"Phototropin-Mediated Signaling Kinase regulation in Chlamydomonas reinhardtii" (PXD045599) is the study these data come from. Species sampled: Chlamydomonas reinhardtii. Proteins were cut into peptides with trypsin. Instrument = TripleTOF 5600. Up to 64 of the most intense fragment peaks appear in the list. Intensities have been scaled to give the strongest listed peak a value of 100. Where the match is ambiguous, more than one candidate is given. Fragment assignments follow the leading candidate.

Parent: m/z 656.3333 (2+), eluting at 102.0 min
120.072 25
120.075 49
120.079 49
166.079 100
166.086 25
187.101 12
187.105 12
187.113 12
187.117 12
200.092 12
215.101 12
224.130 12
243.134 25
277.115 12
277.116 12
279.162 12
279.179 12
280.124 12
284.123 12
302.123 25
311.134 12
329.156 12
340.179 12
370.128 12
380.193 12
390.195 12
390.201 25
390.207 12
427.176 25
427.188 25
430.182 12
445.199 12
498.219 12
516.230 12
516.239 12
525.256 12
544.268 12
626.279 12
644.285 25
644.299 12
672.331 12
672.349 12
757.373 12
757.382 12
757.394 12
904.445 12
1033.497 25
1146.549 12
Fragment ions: y1 +F at 166.086 | b2 +DV at 215.101 | b4 +TE at 445.199 | b5 +A at 516.230 | b6 +Q at 644.285 | b7 +L at 757.373 | b8 +F at 904.445 | b9 +E at 1033.497 | b10 +L at 1146.549 | y3-H2O at 390.201 | b4-H2O at 427.176 | b5-H2O at 498.219 | b6-H2O at 626.279 | a2 at 187.105 | immonium F at 120.079
Putative peptide: DVTEAQLFELF
Assignment confidence: 99%
Alternatives: none
Mods: none
Chemical formula: C61H90N12O20
Calculated mass: 1310.6394 Da
Precursor error: +9.6 ppm
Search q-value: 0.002
Observed mass: 1310.652 Da
Termini: one end was not made by the enzyme
Order not shown by the fragments: D1-V2, T3-E4